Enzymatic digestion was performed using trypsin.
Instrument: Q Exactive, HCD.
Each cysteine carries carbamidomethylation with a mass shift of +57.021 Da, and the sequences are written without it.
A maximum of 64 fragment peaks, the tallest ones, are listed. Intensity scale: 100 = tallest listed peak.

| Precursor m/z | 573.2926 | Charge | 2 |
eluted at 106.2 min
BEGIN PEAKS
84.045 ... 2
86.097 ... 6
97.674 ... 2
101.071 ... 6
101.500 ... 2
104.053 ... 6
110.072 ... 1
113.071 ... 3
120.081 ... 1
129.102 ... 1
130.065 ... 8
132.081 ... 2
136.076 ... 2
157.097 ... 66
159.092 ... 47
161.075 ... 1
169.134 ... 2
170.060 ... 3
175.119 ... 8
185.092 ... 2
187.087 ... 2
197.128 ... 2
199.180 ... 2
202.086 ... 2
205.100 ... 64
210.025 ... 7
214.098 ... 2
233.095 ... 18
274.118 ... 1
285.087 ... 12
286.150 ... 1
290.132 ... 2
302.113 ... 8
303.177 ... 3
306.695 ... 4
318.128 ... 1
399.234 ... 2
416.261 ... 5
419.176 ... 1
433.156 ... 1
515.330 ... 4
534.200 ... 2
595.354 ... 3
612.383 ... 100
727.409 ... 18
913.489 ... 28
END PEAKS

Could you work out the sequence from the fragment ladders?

Precursor m/z = 573.2926, charge = 2+, neutral mass = 1144.571 Da.

y-ion series, C-terminus onward, starting at 19.018 (water plus a proton):
y1 175.119: +156.101 = R
y2 303.177: +128.058 = Q
y3 416.261: +113.084 = L/I
y4 515.330: +99.069 = V
y5 612.383: +97.053 = P
y6 727.409: +115.026 = D
y7 913.489: +186.080 = W
The gap from the last y ion to the whole peptide (MH+) is 232.09, which corresponds to a gap, perhaps M + T

Stepping through the b ions from the N-terminus, beginning from a proton (1.007):
b2 233.095: +232.088 = a gap, perhaps M + T
b3 419.176: +186.081 = W
b4 534.200: +115.024 = D

From these steps alone: {232.088}WDPVLQR. Read L as L or I.

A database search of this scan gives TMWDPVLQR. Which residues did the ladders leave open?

232.088: TM, 232.088 by calculation
Calculated mass 1144.570 Da; observed 1144.571 Da.

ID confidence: almost certain, 99%
Ion assignments: 84.045 (Q-NH3 immonium) | 86.097 (L/I immonium) | 101.071 (Q immonium) | 104.053 (M immonium) | 159.092 (W immonium) | 169.134 (int(PV-CO)) | 175.119 (y1+) | 197.128 (int(PV)) | 205.100 (a2+) | 233.095 (b2+) | 274.118 (int(WD-CO)) | 286.150 (y2-NH3+) | 290.132 (int(MW-CO)) | 302.113 (int(WD)) | 303.177 (y2+) | 306.695 (y5++) | 318.128 (int(MW)) | 399.234 (y3-NH3+) | 416.261 (y3+) | 419.176 (b3+) | 433.156 (int(MWD)) | 515.330 (y4+) | 534.200 (b4+) | 595.354 (y5-NH3+) | 612.383 (y5+) | 727.409 (y6+) | 913.489 (y7+)